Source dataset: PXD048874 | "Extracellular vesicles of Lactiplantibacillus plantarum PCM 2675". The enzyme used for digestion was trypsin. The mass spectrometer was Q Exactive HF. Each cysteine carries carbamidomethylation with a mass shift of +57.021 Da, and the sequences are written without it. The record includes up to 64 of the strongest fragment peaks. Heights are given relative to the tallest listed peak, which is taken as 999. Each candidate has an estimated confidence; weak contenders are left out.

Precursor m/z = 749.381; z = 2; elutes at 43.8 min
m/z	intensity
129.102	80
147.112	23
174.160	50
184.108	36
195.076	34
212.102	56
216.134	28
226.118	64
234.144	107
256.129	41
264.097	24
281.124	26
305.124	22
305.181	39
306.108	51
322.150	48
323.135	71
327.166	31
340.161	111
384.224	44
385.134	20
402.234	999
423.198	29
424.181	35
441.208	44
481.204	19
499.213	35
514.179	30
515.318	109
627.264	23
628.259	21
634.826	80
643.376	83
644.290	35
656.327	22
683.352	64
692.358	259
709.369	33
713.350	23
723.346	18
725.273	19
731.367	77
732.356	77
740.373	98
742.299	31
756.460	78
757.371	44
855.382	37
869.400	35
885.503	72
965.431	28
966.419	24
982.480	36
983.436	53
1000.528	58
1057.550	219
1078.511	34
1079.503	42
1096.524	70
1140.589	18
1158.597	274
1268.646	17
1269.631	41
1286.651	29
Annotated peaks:
y1 +K: 147.112
y2 +S: 234.144
y3 +A: 305.181
y4 +P: 402.234
y5 +I: 515.318
y6 +Q: 643.376
y7 +I: 756.460
y8 +E: 885.503
y9 +D: 1000.528
y10 +G: 1057.550
y11 +T: 1158.597
y12 +Q: 1286.651
y13^2+ +P: 692.358
b2 +NP: 212.102
b3 +Q: 340.161
b4 +T: 441.208
b7 +GDE: 742.299
b8 +I: 855.382
b9 +Q: 983.436
b10 +I: 1096.524
y1-18: 129.102
y2-18: 216.134
y4-18: 384.224
y11-18: 1140.589
y12-18: 1268.646
y12-17: 1269.631
y12-18^2+: 634.826
y13-18^2+: 683.352
b2-17: 195.076
b3-18: 322.150
b3-17: 323.135
b4-18: 423.198
b4-17: 424.181
b5-17: 481.204
b7-17: 725.273
b9-18: 965.431
b9-17: 966.419
b10-18: 1078.511
b10-17: 1079.503
a2: 184.108
precursor-18^2+: 740.373
int PQ: 226.118
int PAS: 256.129
int PQT: 327.166
int PQTGD: 499.213
int PQTGDE: 628.259
Best candidate: NPQTGDEIQIPASK, probability 99%
PTMs: none
Molecular formula: C63H104N18O24
Calculated monoisotopic mass: 1496.7471 Da
Explained intensity: 86%
Cleavages seen: 13 of 13
Neutral mass: 1496.747 Da
Order taken from the database: none